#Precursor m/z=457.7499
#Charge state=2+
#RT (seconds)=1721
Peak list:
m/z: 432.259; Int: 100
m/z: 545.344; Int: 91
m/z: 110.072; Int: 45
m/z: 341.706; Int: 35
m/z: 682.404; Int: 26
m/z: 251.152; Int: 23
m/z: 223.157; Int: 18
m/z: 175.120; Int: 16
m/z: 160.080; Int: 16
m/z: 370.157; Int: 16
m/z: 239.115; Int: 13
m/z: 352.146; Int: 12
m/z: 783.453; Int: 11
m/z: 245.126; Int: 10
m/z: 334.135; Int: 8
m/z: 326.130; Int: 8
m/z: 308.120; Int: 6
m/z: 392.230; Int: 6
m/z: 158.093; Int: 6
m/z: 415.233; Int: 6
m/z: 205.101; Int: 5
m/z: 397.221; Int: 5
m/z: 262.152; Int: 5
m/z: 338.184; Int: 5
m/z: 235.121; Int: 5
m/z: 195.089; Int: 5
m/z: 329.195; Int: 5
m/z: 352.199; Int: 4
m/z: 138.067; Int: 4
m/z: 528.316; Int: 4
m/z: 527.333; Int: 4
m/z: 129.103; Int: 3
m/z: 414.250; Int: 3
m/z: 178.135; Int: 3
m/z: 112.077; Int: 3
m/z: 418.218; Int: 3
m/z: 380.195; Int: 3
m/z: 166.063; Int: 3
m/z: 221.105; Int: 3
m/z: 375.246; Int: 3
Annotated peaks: y1 (175.120), y2 (262.152), y4 (432.259), y5 (545.344), y6 (682.404), y6++ (341.706), y7 (783.453), y7++ (392.230), b3 (370.157), y1-NH3 (158.093), y2-NH3 (245.126), y4-H2O (414.250), y4-NH3 (415.233), y5-H2O (527.333), y5-NH3 (528.316), b3-H2O (352.146), a2 (205.101), int TH-H2O (221.105), int HL-CO (223.157), int TH (239.115), int HL (251.152), int THL (352.199), imm. H (110.072)
Assignment: MTHLGISR
Certainty: very high
Modifications: none
Molecular formula: C38H67N13O11S
Calculated monoisotopic mass: 913.4804 Da
Error: +5.3 ppm
Bonds covered: 6 of 7
Source protein: CREB-regulated transcription coactivator 2 (CRTC2, Q53ET0)
Protein positions: 314-321
Protein's organism: Homo sapiens
Measured neutral mass: 913.485 Da
Order not fixed by the main ion series: G5-I6

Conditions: Sample: Homo sapiens. Fragmentation = HCD.